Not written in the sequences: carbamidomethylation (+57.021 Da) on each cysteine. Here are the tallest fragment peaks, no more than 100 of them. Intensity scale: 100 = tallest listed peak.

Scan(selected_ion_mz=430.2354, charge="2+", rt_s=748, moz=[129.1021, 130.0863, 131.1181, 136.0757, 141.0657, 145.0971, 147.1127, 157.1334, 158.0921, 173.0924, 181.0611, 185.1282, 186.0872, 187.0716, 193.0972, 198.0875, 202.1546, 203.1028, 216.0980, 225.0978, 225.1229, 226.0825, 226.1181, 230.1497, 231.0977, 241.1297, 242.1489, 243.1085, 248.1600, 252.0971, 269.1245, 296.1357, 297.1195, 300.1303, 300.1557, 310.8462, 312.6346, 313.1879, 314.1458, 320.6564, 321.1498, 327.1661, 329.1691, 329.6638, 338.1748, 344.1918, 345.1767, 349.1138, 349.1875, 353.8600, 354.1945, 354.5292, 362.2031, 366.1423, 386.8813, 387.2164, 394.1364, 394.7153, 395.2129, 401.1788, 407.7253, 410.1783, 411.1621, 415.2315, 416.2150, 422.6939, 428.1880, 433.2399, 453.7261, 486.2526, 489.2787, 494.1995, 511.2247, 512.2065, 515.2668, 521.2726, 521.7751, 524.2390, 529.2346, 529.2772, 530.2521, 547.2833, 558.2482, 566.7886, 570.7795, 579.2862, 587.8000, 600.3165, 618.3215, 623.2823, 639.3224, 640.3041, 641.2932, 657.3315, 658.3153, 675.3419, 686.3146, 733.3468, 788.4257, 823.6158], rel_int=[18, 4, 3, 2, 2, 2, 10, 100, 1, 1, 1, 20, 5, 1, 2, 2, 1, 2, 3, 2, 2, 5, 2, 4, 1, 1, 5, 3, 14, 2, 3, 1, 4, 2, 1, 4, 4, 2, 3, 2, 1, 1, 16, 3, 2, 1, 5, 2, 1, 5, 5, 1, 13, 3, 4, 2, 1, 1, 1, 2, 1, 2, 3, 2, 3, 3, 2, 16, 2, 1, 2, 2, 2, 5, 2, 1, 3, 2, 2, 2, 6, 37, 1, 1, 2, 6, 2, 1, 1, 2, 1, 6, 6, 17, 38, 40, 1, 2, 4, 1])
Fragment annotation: 129.1021 is y1-18 | 130.0863 is y1-17 | 147.1127 is y1 | 157.1334 is a2 | 158.0921 is int(NA-28) | 185.1282 is b2 | 186.0872 is int(NA) | 198.0875 is int(NT-18) | 216.0980 is int(NT) | 230.1497 is y2-18 | 242.1489 is int(LQ) | 243.1085 is int(QN) | 248.1600 is y2 | 300.1303 is int(NAN) | 313.1879 is b3 | 314.1458 is int(QNA) | 329.1691 is y6-18^2+ | 329.6638 is y6-17^2+ | 338.1748 is y6^2+ | 344.1918 is y3-18 | 345.1767 is y3-17 | 362.2031 is y3 | 394.7153 is y7^2+ | 401.1788 is int(NANT) | 415.2315 is y4-18 | 416.2150 is y4-17 | 428.1880 is int(QNAN) | 433.2399 is y4 | 529.2772 is y5-18 | 530.2521 is y5-17 | 547.2833 is y5 | 657.3315 is y6-18 | 658.3153 is y6-17 | 675.3419 is y6 | 788.4257 is y7
Proposed peptide: ALQNANTK - 99%
Mods: none
Molecular formula: C35H62N12O13
Theoretical neutral mass: 858.4559 Da
Mass error: +0.4 ppm
Explained intensity: 73%
Bonds covered: 7 of 7
Observed mass: 858.456 Da

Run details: Digestion of the proteins employed trypsin. The peptide ions were fragmented by HCD; the mass spectrometer was Orbitrap Exploris 480.